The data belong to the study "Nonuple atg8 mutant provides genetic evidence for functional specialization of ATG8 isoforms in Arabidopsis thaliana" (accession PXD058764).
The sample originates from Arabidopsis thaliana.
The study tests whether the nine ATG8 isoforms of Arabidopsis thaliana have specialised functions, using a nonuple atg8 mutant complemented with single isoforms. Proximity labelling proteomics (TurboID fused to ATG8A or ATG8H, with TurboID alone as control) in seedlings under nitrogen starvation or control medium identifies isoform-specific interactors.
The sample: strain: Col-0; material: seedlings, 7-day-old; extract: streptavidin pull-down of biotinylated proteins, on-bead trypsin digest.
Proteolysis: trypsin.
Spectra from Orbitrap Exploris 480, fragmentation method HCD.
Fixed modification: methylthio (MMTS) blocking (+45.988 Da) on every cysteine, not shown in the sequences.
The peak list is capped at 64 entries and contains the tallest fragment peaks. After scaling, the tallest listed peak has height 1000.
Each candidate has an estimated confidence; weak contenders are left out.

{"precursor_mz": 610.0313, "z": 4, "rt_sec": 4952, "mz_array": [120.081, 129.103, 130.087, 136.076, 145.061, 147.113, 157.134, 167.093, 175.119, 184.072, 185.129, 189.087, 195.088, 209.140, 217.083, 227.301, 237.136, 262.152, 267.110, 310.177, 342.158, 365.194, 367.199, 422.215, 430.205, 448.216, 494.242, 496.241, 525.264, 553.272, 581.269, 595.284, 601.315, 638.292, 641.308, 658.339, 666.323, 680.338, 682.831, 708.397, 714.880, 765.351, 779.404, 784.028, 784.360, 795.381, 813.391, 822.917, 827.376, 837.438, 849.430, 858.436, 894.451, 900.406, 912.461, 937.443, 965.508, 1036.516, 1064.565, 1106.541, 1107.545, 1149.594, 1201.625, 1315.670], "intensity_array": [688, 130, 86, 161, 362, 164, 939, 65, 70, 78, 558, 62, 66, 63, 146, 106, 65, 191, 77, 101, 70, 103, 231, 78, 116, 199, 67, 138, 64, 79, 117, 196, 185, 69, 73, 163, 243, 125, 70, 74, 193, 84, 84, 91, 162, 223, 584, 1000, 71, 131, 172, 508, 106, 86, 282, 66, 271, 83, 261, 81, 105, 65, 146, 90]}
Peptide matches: {"SGGGIHEFSDS(-h2o)QFGHVFAFGESR": "speculative, 30%", "SGGGIHEFS(-h2o)DSQFGHVFAFGESR": "speculative, 30%", "SGGGIHEFSD(-h2o)SQFGHVFAFGESR": "speculative, 25%"}
Peaks accounted for under the best match: 120.081 (imm F); 145.061 (b_2+); 175.119 (y_1+); 184.072 (b_3-H2O+); 262.152 (y_2+); 342.158 (internal FGH); 365.194 (internal GGIH); 430.205 (y_4-H2O+); 448.216 (y_4+); 525.264 (y_9++); 595.284 (y_5+); 638.292 (b_7+); 666.323 (y_6+); 682.831 (y_12-NH3++); 784.028 (y_22+++); 784.360 (y_22+++ M+1); 795.381 (y_7-H2O+); 813.391 (y_7+); 894.451 (y_8-H2O+); 900.406 (y_16++); 912.461 (y_8+); 1106.541 (y_10+); 1107.545 (y_10+ M+1)